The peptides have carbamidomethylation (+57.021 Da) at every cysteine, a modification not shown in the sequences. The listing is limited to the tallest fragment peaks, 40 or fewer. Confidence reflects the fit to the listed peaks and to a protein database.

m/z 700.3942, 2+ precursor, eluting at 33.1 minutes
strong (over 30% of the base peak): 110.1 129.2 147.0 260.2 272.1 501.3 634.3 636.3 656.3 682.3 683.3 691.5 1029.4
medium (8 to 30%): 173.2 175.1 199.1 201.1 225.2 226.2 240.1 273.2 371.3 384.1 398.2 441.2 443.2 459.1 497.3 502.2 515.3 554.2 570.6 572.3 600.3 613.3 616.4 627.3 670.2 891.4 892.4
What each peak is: 147.0 y1; 226.2 b2; 260.2 y2; 501.3 y5; 616.4 y6; 627.3 b12(2+) or y12-H2O(2+); 636.3 y12(2+); 656.3 b6; 691.5 parent-H2O(2+)
Suggested sequence: KPTEEAKDGALIK
ID confidence: secure
Lower-ranked matches: -
Modifications: none; Elemental formula: C61H106N16O21; Mass error: +1.4 ppm; Share of listed intensity explained: 31%; Backbone bonds with an ion: 7 of 12; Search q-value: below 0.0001; Protein's organism: Salmonella phage; Order not fixed by the main ion series: T3-A6, G9-L11

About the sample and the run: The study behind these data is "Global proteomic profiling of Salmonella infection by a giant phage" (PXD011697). The specimen is from Salmonella phage SPN3US. The enzyme used for digestion was trypsin. The data come from Orbitrap Fusion Lumos. Fragment m/z values are accurate only to about 0.5.